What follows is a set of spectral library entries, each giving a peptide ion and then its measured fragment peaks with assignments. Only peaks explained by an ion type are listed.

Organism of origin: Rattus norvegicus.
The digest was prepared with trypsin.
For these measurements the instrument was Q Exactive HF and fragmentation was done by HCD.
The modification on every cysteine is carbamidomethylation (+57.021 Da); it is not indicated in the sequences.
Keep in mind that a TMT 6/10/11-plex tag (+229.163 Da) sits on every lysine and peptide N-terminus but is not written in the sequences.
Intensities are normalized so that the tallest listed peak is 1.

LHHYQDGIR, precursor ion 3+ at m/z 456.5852
```text
101.0715, 0.02 "imm(Q)"
110.0717, 1.00 "imm(H)"
112.0867, 0.05 "imm(R-NH3)"
136.0759, 0.17 "imm(Y)"
157.1086, 0.02 "y1-H2O"
158.0914, 0.07 "y1-NH3"
175.1190, 0.27 "y1"
230.1705, 0.22 "intact tag"
273.1332, 0.04 "int. HY-CO"
288.2035, 0.03 "y2"
301.1290, 0.04 "int. HY"
309.1897, 0.11 "b3^2"
315.2581, 0.05 "a1"
343.2553, 0.20 "b1"
345.2250, 0.22 "y3"
390.7191, 0.03 "b4^2"
444.7179, 0.06 "y7^2"
452.3166, 0.08 "a2"
460.2547, 0.07 "y4"
480.3138, 0.50 "b2"
570.2945, 0.02 "y5-H2O"
571.2855, 0.05 "y5-NH3"
588.3089, 0.19 "y5"
617.3644, 0.08 "b3"
751.3732, 0.25 "y6"
```
Probability correct: 0.99

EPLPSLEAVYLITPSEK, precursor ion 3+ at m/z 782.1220
```text
102.0556, 0.05 "imm(E)"
136.0759, 0.17 "imm(Y)"
201.0880, 0.02 "int. EA"
215.1393, 0.06 "int. IT"
227.1756, 0.02 "int. LI"
230.1708, 0.22 "intact tag"
243.1345, 0.04 "int. LE"
249.1598, 0.04 "int. YL-CO"
263.1399, 0.02 "int. VY"
277.1545, 0.05 "int. YL"
328.2255, 0.03 "int. LIT"
334.1754, 0.01 "int. AVY"
345.2053, 0.09 "y4^2"
359.2136, 0.05 "b1"
376.2759, 0.19 "y1"
395.7301, 0.02 "y5^2"
427.2195, 0.11 "int. PSLE"
491.2878, 0.02 "int. YLIT"
505.3195, 0.06 "y2"
569.3507, 0.30 "b3"
592.3523, 0.08 "y3"
597.3286, 0.03 "int. PSLEAV"
671.3963, 0.03 "y4-H2O"
689.4047, 1.00 "y4"
735.4288, 0.06 "b5-H2O"
753.4378, 0.11 "b5"
790.4521, 0.44 "y5"
848.5096, 0.03 "b6-H2O"
866.5211, 0.07 "b6"
885.5252, 0.02 "y6-H2O"
903.5367, 0.25 "y6"
995.5613, 0.08 "b7"
999.5944, 0.02 "y7-NH3"
1016.6170, 0.09 "y7"
1066.6000, 0.25 "b8"
1165.6665, 0.18 "b9"
1179.6852, 0.07 "y8"
1328.7372, 0.06 "b10"
```
Probability correct: 0.99

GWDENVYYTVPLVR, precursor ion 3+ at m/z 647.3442
```text
102.0556, 0.10 "imm(E)"
136.0759, 1.00 "imm(Y)"
158.0930, 0.02 "y1-NH3"
159.0923, 0.03 "imm(W)"
175.1190, 0.15 "y1"
183.1498, 0.03 "int. PL-CO"
211.1441, 0.06 "int. PL"
226.0831, 0.05 "int. EN-H2O"
230.1710, 0.11 "intact tag"
237.1228, 0.03 "int. YT-CO"
242.6661, 0.03 "y4^2"
244.0935, 0.03 "int. EN"
247.1077, 0.04 "int. YT-H2O"
257.1610, 0.03 "y2-NH3"
265.1180, 0.02 "int. YT"
299.1402, 0.09 "int. YY-CO"
310.2143, 0.04 "int. VPL"
327.1354, 0.04 "int. YY"
343.1599, 0.02 "int. ENV"
410.1714, 0.05 "int. YYT-H2O"
428.1816, 0.03 "int. YYT"
467.3010, 0.14 "y4-NH3"
473.2721, 0.06 "b2"
484.3250, 0.50 "y4"
583.3931, 0.14 "y5"
588.2978, 0.26 "b3"
684.4417, 0.39 "y6"
717.3404, 0.22 "b4"
803.3849, 0.07 "a5"
829.4868, 0.06 "y7-H2O"
831.3840, 0.81 "b5"
847.5049, 0.50 "y7"
902.4569, 0.13 "a6"
930.4535, 0.35 "b6"
993.5469, 0.02 "y8-NH3"
1010.5705, 0.30 "y8"
```
Probability correct: 0.99

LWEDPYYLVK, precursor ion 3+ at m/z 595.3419
```text
102.0555, 0.04 "imm(E)"
136.0759, 1.00 "imm(Y)"
159.0912, 0.06 "imm(W)"
230.1705, 0.27 "intact tag"
233.1296, 0.05 "int. PY-CO"
245.0758, 0.02 "int. ED"
261.1229, 0.03 "int. PY"
315.2606, 0.03 "a1"
343.2554, 0.13 "b1"
376.2758, 0.75 "y1"
475.3444, 0.40 "y2"
529.3316, 0.04 "b2"
588.4302, 0.26 "y3"
658.3754, 0.07 "b3"
751.4960, 0.12 "y4"
755.3984, 0.03 "b4-H2O"
773.4048, 0.44 "b4"
870.4548, 0.08 "b5"
1033.5201, 0.22 "b6"
1196.5787, 0.04 "b7"
```
Probability correct: 0.99